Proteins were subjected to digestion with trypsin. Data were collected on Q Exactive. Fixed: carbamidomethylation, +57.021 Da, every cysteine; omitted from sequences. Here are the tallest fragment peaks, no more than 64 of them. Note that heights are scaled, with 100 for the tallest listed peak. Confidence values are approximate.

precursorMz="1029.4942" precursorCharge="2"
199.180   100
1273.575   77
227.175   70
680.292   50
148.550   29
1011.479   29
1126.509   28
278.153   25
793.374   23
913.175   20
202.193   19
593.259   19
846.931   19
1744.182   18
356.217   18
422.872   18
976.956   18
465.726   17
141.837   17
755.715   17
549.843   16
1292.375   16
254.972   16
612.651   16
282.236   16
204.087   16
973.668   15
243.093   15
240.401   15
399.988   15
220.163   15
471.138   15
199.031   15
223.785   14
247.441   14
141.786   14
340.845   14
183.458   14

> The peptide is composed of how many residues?
Residue count: 18.

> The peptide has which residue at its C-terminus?
K = lysine.

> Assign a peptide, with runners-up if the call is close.
ILENSDIFDFALSAEDMK 99%

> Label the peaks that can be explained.
m/z 199.180: a2
m/z 1273.575: y11
m/z 227.175: b2
m/z 680.292: y6
m/z 1011.479: y9
m/z 1126.509: y10
m/z 278.153: y2
m/z 793.374: y7
m/z 593.259: y5
m/z 356.217: b3

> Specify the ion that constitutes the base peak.
That peak, m/z 199.180, is a2: the first 2 residues (IL), charge 1+, minus CO.